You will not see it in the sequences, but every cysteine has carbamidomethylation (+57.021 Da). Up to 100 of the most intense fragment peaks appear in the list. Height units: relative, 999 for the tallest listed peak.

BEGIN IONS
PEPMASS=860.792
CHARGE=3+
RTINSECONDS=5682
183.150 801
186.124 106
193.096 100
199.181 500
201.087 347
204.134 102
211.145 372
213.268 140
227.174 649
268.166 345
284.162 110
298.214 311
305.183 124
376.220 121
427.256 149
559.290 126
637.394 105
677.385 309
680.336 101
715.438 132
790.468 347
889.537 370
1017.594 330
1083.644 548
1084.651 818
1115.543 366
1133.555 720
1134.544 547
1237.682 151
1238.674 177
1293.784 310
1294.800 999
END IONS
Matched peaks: y2 +GK = 204.134 | y3 +T = 305.183 | y4 +A = 376.220 | y7 +TSI = 677.385 | y8 +L = 790.468 | y9 +V = 889.537 | y10 +Q = 1017.594 | y12 +GY = 1237.682 | b2 +EA = 201.087 | b7 = 680.336 | b11 = 1133.555 | y2-18 = 186.124 | b11-18 = 1115.543 | int. PLG = 268.166 | int. PLGYQ = 559.290
ID: EAAATVHPDLQPLGYQVLTSIATGK
Match confidence: 0.90
Calculated monoisotopic mass: 2579.3595 Da
Matched intensity: 37%
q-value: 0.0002
Neutral mass: 2579.354 Da
Stretches of unproven order: E1-A2, A3-H7, P8-Q11, P12-L13, G14-Y15, T19-I21, G24-K25
Further peaks fit a co-eluting peptide: IIAEPLPTGLGTLVAVR, charge 2, m/z 860.52; its peaks: b2 = 227.174 | b3 = 298.214 | b4 = 427.256 | b6 = 637.394 | y13 = 1293.784

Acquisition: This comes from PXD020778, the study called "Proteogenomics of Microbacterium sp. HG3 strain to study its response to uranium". Sample: Microbacterium sp. Experimental condition: strain: HG3. The digesting enzyme was trypsin. Mass spectrometer: Q Exactive HF.